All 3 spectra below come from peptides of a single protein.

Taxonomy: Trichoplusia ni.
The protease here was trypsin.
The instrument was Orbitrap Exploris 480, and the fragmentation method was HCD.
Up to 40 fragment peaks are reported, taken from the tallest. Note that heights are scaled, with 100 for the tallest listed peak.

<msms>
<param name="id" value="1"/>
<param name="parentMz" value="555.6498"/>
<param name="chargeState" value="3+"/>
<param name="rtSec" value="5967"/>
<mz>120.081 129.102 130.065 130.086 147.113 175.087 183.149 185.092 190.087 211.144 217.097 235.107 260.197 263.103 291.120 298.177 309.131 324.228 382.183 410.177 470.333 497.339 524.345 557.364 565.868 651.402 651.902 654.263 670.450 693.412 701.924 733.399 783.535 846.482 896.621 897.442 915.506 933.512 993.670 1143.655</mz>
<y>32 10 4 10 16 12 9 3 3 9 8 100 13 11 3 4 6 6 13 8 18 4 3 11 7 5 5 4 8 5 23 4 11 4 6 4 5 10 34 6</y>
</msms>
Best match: DFTGNHPLLLSPLLK
Conf.: near certain, 99%
Assigned peaks: 235.107: a2; 993.670: y9; 120.081: imm(F); 701.924: y13++; 470.333: y4; 147.113: y1; 260.197: y2; 557.364: y5; 263.103: b2; 783.535: y7; 129.102: y1-H2O; 130.086: y1-NH3; 211.144: int(PL); 183.149: int(PL-CO); 410.177: int(TGNH); 670.450: y6; 565.868: y10++; 324.228: int(PLL); 309.131: int(GNH); 896.621: y8; 693.412: y13-NH3++; 651.902: y12++ isotope; 651.402: y12++; 298.177: int(LSP); 497.339: y9++; 654.263: b6-H2O; 524.345: int(PLLLS); 185.092: int(SP)

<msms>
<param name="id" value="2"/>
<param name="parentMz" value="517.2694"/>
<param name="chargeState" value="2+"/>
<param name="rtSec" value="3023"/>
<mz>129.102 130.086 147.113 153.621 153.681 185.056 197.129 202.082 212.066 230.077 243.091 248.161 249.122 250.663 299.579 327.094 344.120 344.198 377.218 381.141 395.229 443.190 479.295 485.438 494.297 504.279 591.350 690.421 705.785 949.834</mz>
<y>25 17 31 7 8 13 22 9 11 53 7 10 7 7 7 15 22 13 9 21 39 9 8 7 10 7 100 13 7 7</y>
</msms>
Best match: DNNVPVFTK
Conf.: near certain, 99%
Assigned peaks: 591.350: y5; 230.077: b2; 395.229: y3; 147.113: y1; 129.102: y1-H2O; 344.120: b3; 197.129: int(VP); 130.086: y1-NH3; 327.094: b3-NH3; 690.421: y6; 344.198: int(PVF); 212.066: b2-H2O; 248.161: y2; 494.297: y4; 202.082: a2; 377.218: y3-H2O; 443.190: b4; 249.122: int(FT)

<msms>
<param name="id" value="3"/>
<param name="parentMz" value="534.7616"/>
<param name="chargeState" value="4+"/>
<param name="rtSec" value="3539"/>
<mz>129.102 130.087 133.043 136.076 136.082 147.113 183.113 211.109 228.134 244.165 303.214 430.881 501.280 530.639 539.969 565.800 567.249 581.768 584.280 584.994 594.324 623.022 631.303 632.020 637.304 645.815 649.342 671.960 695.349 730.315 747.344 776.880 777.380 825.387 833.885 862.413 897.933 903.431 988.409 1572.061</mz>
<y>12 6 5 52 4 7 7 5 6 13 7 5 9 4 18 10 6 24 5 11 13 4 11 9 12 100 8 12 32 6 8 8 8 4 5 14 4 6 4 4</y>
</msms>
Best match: LNNAGNYVC[Carbamidomethyl]EARNEIDRK
Conf.: near certain, 99%
Assigned peaks: 645.815: y10++; 136.076: imm(Y); 695.349: y11++; 862.413: y14++; 129.102: y1-H2O; 637.304: y10-NH3++; 565.800: y9++; 501.280: y8++; 777.380: y12++ isotope; 776.880: y12++; 747.344: b7; 303.214: y2; 147.113: y1; 730.315: b7-NH3; 567.249: b6-NH3; 228.134: b2; 130.087: y1-NH3; 584.280: b6; 211.109: b2-NH3; 133.043: imm(C(cam)); 430.881: y10+++; 897.933: y15++; 825.387: y13-NH3++

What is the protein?
Hemolin (LOC113500009, A0A7E5W7H7).